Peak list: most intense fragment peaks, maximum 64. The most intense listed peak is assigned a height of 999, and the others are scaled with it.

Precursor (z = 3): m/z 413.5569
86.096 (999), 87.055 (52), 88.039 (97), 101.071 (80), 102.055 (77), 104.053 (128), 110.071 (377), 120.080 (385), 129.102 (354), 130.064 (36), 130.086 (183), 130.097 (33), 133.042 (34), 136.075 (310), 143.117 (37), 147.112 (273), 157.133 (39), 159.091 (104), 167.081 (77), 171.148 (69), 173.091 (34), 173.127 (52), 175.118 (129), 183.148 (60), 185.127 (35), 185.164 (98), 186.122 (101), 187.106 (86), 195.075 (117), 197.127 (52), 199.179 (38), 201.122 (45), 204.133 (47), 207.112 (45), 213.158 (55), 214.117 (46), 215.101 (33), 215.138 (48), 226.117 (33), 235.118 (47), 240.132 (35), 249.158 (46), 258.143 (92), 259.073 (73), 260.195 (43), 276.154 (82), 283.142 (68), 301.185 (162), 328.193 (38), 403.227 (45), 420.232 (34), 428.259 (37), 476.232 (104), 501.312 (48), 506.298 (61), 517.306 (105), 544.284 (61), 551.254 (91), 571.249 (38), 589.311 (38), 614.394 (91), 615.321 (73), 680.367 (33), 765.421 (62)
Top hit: QM(ox)VVDVLHPGK
Probability: 0.90
Modified residues: oxidation on M2; Molecular formula: C54H91N15O16S; Theoretical neutral mass: 1237.6489 Da; Share of listed intensity explained: 48%; Taxon: Sparus aurata; Precursor neutral mass: 1237.649 Da; Order taken from the database: Q1-V4, D5-H8
Ions assigned:
imm(L/I) 86.10
imm(D) 88.04
a1 101.07
imm(M) 104.05
imm(H) 110.07
y1-H2O 129.10
y1-NH3 130.09
y1 147.11
y2-H2O 186.12
y2-NH3 187.11
y2 204.13
b2-NH3 259.07
y3 301.19
y4-H2O 420.23
b5-H2O 571.25
y7 765.42

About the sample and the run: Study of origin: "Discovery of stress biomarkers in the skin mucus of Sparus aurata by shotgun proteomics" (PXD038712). Species sampled: Sparus aurata. Recorded for this sample: material: skin mucus; treatment: repeated net-handling. The protease here was trypsin. Instrument of acquisition: Q Exactive.